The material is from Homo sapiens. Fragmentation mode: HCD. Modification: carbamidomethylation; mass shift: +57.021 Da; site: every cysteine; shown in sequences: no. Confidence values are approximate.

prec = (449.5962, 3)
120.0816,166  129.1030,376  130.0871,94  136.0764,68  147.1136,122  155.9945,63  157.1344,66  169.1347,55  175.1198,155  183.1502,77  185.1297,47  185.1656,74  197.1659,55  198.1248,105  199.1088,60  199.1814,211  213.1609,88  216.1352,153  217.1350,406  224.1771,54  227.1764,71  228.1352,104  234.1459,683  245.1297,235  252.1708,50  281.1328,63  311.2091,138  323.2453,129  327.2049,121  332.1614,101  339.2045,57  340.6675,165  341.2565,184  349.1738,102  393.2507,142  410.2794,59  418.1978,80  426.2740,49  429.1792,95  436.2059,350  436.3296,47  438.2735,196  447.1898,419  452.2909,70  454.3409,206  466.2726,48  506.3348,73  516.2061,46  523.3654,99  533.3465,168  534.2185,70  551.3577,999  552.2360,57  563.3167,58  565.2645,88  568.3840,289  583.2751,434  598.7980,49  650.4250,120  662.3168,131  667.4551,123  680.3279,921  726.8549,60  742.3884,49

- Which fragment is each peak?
  551.3577 b5-NH3+; 680.3279 y6+; 234.1459 y2+; 583.2751 y5+; 447.1898 int. PFSD; 217.1350 int. PF-CO; 129.1030 y1-H2O+; 436.2059 y4+; 568.3840 b5+; 245.1297 int. PF; 454.3409 b4+; 341.2565 b3+; 120.0816 immonium F; 340.6675 y6++; 216.1352 y2-H2O+; 662.3168 y6-H2O+; 323.2453 b3-H2O+; 667.4551 b6+; 147.1136 y1+; 327.2049 int. VLN; 650.4250 b6-NH3+; 228.1352 int. LN; 349.1738 y3+; 332.1614 int. PFS; 130.0871 y1-NH3+; 213.1609 int. LV; 565.2645 y5-H2O+; 418.1978 y4-H2O+; 185.1656 int. LV-CO; 534.2185 int. PFSDS; 224.1771 b2-H2O+; 426.2740 int. VLNV; 436.3296 b4-H2O+

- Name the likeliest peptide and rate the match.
  KLVLNVPFSDSK
How sure: 0.99

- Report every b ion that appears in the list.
  b3, b4, b5 and b6.

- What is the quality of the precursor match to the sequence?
  m/z calculated: 449.5941. Resulting error: +4.6 ppm.

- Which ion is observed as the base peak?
  The ion b5-NH3+ accounts for m/z 551.3577: the first 5 residues (KLVLN), charge 1+ after loss of ammonia.